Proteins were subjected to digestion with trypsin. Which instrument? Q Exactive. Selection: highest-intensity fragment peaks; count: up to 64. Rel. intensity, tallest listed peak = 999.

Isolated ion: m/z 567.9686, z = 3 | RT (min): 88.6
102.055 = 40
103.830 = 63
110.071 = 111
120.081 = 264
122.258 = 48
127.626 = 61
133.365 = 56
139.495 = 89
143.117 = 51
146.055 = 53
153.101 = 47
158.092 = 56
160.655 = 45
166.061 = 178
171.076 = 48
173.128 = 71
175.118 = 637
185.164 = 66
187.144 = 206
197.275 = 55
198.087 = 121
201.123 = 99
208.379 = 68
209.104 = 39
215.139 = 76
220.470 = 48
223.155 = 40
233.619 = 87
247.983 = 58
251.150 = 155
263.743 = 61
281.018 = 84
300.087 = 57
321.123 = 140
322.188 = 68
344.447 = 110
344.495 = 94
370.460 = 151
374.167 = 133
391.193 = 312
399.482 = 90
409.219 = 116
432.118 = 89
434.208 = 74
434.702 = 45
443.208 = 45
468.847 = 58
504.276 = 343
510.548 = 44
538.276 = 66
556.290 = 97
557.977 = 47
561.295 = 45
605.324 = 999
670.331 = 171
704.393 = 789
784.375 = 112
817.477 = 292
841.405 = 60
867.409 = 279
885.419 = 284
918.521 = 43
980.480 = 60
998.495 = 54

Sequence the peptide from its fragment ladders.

For the precursor at m/z 567.9686 in charge state 3+, the neutral mass is 1700.884 Da.

Stepping through the y ions from the C-terminus, beginning from water plus a proton (19.018):
y1 175.118: +156.100 = R
y3 391.193: +216.075 = a mass that would fit C + L/I, or D + T, or E + S
y4 504.276: +113.083 = L/I
y5 605.324: +101.048 = T
y6 704.393: +99.069 = V
y7 817.477: +113.084 = L/I
y8 918.521: +101.044 = T
How far from the last y ion to MH+? 783.37 = unidentified residues

Here is the b series, read from the N-terminus and starting from a proton (1.007):
b2 251.150: +250.143 = a mass that would fit H + L/I
b3 322.188: +71.038 = A
b4 409.219: +87.031 = S
b5 556.290: +147.071 = F
b6 670.331: +114.041 = N
b7 784.375: +114.044 = N
b8 885.419: +101.044 = T
b9 998.495: +113.076 = L/I

Result: <gap 250.143>ASFNNTLVTL<gap 216.075>R, incomplete where a mass is shown. Each L may be isoleucine.

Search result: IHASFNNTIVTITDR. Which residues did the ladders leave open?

250.143 Da is IH, whose residues add up to 250.143.
216.075 Da is TD, whose residues add up to 216.075.
Calculated mass 1700.885 Da; observed 1700.884 Da.

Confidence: 99%
What each peak is: 110.071 (H immonium), 120.081 (F immonium), 158.092 (y1-NH3), 173.128 (int VT-CO), 175.118 (y1), 187.144 (int TI-CO), 201.123 (int VT), 209.104 (int HA), 215.139 (int TI), 223.155 (a2), 251.150 (b2), 322.188 (b3), 374.167 (y3-NH3), 391.193 (y3), 409.219 (b4), 434.208 (b8-H2O++), 434.702 (b8-NH3++), 443.208 (b8++), 504.276 (y4), 538.276 (b5-H2O), 556.290 (b5), 605.324 (y5), 670.331 (b6), 704.393 (y6), 784.375 (b7), 817.477 (y7), 867.409 (b8-H2O), 885.419 (b8), 918.521 (y8), 998.495 (b9)